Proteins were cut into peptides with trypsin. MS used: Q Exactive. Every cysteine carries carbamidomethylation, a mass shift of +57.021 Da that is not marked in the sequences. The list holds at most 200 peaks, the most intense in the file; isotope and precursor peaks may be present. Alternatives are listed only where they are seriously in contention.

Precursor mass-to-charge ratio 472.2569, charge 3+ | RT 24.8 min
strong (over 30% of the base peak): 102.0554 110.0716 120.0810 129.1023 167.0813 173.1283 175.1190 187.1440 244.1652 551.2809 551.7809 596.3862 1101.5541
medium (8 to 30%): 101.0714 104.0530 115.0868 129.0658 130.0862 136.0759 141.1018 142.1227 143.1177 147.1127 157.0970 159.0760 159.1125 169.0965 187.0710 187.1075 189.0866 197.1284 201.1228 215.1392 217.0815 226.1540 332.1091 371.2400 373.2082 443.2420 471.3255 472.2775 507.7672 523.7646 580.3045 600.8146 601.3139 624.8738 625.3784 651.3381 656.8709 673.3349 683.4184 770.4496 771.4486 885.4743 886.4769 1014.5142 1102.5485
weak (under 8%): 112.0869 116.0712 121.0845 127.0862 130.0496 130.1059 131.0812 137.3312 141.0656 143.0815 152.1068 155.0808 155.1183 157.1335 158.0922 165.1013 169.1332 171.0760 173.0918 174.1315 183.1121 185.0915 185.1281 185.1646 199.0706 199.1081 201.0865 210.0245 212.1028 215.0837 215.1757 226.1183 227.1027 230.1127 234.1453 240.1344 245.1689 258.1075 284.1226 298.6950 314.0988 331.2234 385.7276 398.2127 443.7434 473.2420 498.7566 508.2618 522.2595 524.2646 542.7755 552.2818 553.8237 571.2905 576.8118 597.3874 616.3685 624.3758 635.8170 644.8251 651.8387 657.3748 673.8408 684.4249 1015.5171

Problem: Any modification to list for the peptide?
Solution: No.

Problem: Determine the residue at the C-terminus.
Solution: Arginine (R)

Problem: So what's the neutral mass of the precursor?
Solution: 1413.749 Da, which is the difference m/z − 1.00728 multiplied by 3.

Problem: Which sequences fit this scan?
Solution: ITVSEDSSPKPVR
Est. probability: 99%

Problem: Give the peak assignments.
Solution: y1 at 175.1190 | y3 at 371.2400 | y5 at 596.3862 | y5²⁺ at 298.6950 | y6 at 683.4184 | y7 at 770.4496 | y7²⁺ at 385.7276 | y8 at 885.4743 | y8²⁺ at 443.2420 | y9 at 1014.5142 | y9²⁺ at 507.7672 | y10 at 1101.5541 | y10²⁺ at 551.2809 | y11²⁺ at 600.8146 | y12²⁺ at 651.3381 | b2 at 215.1392 | b11²⁺ at 571.2905 | y1-NH3 at 158.0922 | y9-H2O²⁺ at 498.7566 | b2-H2O at 197.1284 | a2 at 187.1440 | internal SED-H2O at 314.0988 | internal SED at 332.1091 | immonium E at 102.0554 | immonium R-NH3 at 112.0869 | y8²⁺+i at 443.7434 | y10²⁺+i at 551.7809 | y10²⁺+2i at 552.2818 | y5+i at 597.3874 | y11²⁺+i at 601.3139 | y12²⁺+i at 651.8387 | y6+i at 684.4249 | y7+i at 771.4486 | y8+i at 886.4769 | y9+i at 1015.5171 | y10+i at 1102.5485

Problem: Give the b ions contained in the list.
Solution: b2 and b11.

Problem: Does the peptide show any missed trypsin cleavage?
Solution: Count: 0.

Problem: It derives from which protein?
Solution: RNA helicase (PANT1444_LOCUS74, A0A7S0DUJ9), residues 37 to 49.

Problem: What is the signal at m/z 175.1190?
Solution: The signal at m/z 175.1190 corresponds to y1, namely the last residue (R), charge 1+.